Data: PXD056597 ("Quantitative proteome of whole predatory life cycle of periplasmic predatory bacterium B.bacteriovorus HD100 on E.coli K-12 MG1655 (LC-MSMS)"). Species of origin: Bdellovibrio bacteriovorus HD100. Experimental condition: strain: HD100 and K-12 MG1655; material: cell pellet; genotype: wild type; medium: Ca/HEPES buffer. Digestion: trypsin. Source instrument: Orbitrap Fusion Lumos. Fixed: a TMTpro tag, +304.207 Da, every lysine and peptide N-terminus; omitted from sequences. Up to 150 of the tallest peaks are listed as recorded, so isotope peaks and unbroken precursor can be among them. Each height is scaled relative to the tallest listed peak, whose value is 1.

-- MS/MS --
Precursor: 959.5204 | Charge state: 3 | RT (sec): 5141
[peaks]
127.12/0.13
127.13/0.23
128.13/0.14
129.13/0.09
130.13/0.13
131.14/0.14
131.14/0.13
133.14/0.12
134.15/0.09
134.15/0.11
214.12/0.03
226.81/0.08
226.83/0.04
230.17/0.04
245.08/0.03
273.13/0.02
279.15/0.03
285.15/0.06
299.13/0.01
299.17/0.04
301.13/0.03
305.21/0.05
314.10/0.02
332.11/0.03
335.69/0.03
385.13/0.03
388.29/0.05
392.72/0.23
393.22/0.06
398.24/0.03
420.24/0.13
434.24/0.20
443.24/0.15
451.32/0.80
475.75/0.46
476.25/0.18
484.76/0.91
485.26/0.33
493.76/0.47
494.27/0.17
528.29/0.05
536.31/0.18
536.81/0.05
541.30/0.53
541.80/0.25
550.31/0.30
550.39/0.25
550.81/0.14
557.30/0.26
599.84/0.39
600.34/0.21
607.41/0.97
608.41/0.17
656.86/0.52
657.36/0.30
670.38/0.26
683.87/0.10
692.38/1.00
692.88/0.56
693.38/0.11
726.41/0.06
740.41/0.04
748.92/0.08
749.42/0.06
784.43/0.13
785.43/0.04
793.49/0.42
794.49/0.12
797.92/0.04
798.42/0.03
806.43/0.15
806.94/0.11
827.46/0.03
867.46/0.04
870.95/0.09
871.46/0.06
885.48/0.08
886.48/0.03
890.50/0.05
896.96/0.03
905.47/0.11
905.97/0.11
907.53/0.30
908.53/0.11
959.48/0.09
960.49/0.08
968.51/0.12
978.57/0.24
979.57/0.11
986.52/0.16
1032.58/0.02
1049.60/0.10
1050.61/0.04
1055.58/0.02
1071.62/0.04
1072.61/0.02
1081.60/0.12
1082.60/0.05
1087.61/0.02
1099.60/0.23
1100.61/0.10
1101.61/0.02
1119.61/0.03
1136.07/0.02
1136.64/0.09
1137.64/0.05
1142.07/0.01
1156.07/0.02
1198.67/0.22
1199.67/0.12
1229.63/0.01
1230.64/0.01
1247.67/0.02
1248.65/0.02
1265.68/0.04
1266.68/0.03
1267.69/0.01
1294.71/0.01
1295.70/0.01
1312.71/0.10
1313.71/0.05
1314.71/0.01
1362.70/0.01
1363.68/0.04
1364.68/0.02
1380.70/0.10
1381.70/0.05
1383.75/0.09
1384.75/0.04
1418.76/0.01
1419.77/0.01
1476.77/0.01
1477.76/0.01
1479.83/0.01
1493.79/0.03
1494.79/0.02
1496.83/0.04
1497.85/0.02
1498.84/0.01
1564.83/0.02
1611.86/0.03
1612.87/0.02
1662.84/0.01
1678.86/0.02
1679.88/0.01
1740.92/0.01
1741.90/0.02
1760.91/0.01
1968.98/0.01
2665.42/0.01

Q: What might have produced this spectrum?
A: DHINTTIVNAIDESAANWGVK
Estimated confidence: near certain, 99%

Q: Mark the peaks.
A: reporter at 127.12; reporter at 127.13; reporter at 128.13; reporter at 129.13; reporter at 130.13; reporter at 131.14; reporter at 131.14; reporter at 133.14; reporter at 134.15; reporter at 134.15; internal-VN at 214.12; internal-DE at 245.08; internal-NW-CO at 273.13; b2^2 at 279.15; internal-VNA at 285.15; internal-NAI at 299.17; internal-NW at 301.13; whole tag at 305.21; internal-DES-H2O at 314.10; internal-DES at 332.11; b3^2 at 335.69; b4^2 at 392.72; b4^2 iso1 at 393.22; internal-IVNA at 398.24; b1 at 420.24; b5-H2O^2 at 434.24; b5^2 at 443.24; y1 at 451.32; b6-H2O^2 at 484.76; b6-H2O^2 iso1 at 485.26; b6^2 at 493.76; b6^2 iso1 at 494.27; b7-H2O^2 at 541.30; b7-H2O^2 iso1 at 541.80; b7^2 at 550.31; y2 at 550.39; b7^2 iso1 at 550.81; b2 at 557.30; b8^2 at 599.84; b8^2 iso1 at 600.34; y3 at 607.41; y3 iso1 at 608.41; b9^2 at 656.86; b9^2 iso1 at 657.36; b3 at 670.38; b10-NH3^2 at 683.87; b10^2 at 692.38; b10^2 iso1 at 692.88; b10^2 iso2 at 693.38; b11-NH3^2 at 740.41; b11^2 at 748.92; b11^2 iso1 at 749.42; b4 at 784.43; b4 iso1 at 785.43; y4 at 793.49; y4 iso1 at 794.49; b12-NH3^2 at 797.92; b12-NH3^2 iso1 at 798.42; b12^2 at 806.43; b12^2 iso1 at 806.94; b5-H2O at 867.46; b13^2 at 870.95; b13^2 iso1 at 871.46; b5 at 885.48; b5 iso1 at 886.48; y5-NH3 at 890.50; b14-H2O^2 at 905.47; b14-H2O^2 iso1 at 905.97; y5 at 907.53; y5 iso1 at 908.53; b6-H2O at 968.51; y6 at 978.57; y6 iso1 at 979.57; b6 at 986.52; y7-NH3 at 1032.58; y7 at 1049.60; y7 iso1 at 1050.61; b7-H2O at 1081.60; b7-H2O iso1 at 1082.60; b7 at 1099.60; b7 iso1 at 1100.61; b7 iso2 at 1101.61; y8-NH3 at 1119.61; y8 at 1136.64; y8 iso1 at 1137.64; b8 at 1198.67; b8 iso1 at 1199.67; y9-H2O at 1247.67; y9-NH3 at 1248.65; y9 at 1265.68; y9 iso1 at 1266.68; b9-H2O at 1294.71; b9-NH3 at 1295.70; b9 at 1312.71; b9 iso1 at 1313.71; b9 iso2 at 1314.71; y10-H2O at 1362.70; y10-NH3 at 1363.68; y10-NH3 iso1 at 1364.68; y10 at 1380.70; y10 iso1 at 1381.70; b10 at 1383.75; b10 iso1 at 1384.75; y11-NH3 at 1476.77; y11-NH3 iso1 at 1477.76; y11 at 1493.79; y11 iso1 at 1494.79; b11 at 1496.83; y12 at 1564.83; b12 at 1611.86; b12 iso1 at 1612.87; y13 at 1678.86; b13 at 1740.92; y14-NH3 at 1760.91

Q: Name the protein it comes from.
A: Putative membrane protein with protease subunit (Bd2675, Q6MJU3), residues 138 to 158.